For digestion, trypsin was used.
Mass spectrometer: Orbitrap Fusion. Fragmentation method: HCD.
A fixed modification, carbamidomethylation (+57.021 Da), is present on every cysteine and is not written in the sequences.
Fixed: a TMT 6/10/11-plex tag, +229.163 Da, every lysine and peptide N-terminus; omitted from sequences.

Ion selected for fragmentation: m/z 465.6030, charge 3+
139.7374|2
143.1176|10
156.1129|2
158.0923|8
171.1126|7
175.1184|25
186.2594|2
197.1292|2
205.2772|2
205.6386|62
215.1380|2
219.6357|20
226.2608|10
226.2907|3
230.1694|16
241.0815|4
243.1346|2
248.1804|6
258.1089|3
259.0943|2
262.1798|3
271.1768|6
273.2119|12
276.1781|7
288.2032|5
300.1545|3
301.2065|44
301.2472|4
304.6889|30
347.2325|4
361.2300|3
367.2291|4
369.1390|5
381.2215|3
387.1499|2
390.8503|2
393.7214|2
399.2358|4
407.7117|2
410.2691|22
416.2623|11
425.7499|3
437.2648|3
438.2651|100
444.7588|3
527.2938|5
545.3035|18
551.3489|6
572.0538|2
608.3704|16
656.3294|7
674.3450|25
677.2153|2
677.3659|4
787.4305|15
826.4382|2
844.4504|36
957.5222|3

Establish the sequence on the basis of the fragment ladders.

With a charge of 3+, the precursor at m/z 465.6030 amounts to 1393.787 Da as a neutral molecule.

y-ion ladder, read starting at the C-terminus, from H2O plus a proton (19.018):
y1 175.1184: +156.1006 = R
y2 288.2032: +113.0848 = L/I
y3 416.2623: +128.0591 = Q
y4 545.3035: +129.0412 = E
y5 674.3450: +129.0415 = E
y6 787.4305: +113.0855 = L/I
y7 844.4504: +57.0199 = G
Interval from the last y ion to the full peptide (MH+): 550.34 = residues left unassigned

We read the b series from the N-terminus, starting from a proton (1.007):
b1 301.2065: +300.1992 = A with the terminal +229.16
b2 438.2651: +137.0586 = H
b3 551.3489: +113.0838 = L/I
b4 608.3704: +57.0215 = G

Matched peptide: AHLGLEEQLR. Calculated mass: 1393.788 Da. These steps cannot tell L from I.

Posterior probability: 0.99
Labelled peaks: 438.2651 is b2; 301.2065 is b1; 844.4504 is y7; 304.6889 is b4^2; 674.3450 is y5; 175.1184 is y1; 410.2691 is a2; 219.6357 is b2^2; 545.3035 is y4; 230.1694 is whole tag; 608.3704 is b4; 787.4305 is y6; 273.2119 is a1; 416.2623 is y3; 143.1176 is internal LG-CO; 158.0923 is y1-NH3; 656.3294 is y5-H2O; 276.1781 is b3^2; 171.1126 is internal LG; 271.1768 is y2-NH3; 551.3489 is b3; 369.1390 is internal EEQ-H2O; 527.2938 is y4-H2O; 288.2032 is y2; 241.0815 is internal EE-H2O; 399.2358 is y3-NH3; 258.1089 is internal EQ; 425.7499 is b6^2; 300.1545 is internal GLE; 361.2300 is b5^2; 243.1346 is internal LE; 387.1499 is internal EEQ; 215.1380 is internal LE-CO; 259.0943 is internal EE; 826.4382 is y7-H2O